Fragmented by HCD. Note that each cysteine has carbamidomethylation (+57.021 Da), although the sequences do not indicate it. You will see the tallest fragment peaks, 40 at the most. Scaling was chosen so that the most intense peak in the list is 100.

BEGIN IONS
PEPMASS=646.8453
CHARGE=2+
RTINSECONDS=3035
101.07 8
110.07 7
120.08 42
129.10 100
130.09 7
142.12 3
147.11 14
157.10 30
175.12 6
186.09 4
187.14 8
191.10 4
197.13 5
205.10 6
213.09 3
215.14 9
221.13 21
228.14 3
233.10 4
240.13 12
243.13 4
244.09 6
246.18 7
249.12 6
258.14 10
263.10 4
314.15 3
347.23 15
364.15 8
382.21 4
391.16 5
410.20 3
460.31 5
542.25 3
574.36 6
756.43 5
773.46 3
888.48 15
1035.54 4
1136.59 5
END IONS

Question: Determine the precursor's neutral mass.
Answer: The value is 1291.676 Da, the product of (m/z − 1.00728) and 2.

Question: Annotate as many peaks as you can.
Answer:
| m/z | ion |
|---|---|
| 129.10 | a1 |
| 120.08 | immonium F |
| 157.10 | b1 |
| 221.13 | internal-TF-CO |
| 888.48 | y8 |
| 347.23 | y3 |
| 147.11 | y1 |
| 240.13 | b2-H2O |
| 258.14 | b2 |
| 215.14 | internal-LT |
| 101.07 | immonium Q |
| 187.14 | internal-LT-CO |
| 364.15 | internal-TFD |
| 130.09 | y1-NH3 |
| 246.18 | y2 |
| 244.09 | internal-DQ |
| 574.36 | y5 |
| 249.12 | internal-TF |
| 460.31 | y4 |
| 1136.59 | y10 |
| 391.16 | internal-FDQ |
| 197.13 | internal-LT-H2O |
| 756.43 | y7-NH3 |
| 1035.54 | y9 |
| 263.10 | internal-FD |
| 186.09 | internal-AN |
| 228.14 | internal-NL |
| 314.15 | internal-QAN |

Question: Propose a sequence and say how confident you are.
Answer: (carb)-ITFDQANLTVK
Confidence in the match: 99%

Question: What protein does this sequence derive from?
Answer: Galectin-1 (LGALS1, P09382), residues 90 to 100.

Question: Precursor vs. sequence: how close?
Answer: Using the theoretical m/z of 646.8459, one obtains an error of -0.9 ppm.

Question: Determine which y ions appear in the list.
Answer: y1, y2, y3, y4, y5, y8, y9 and y10.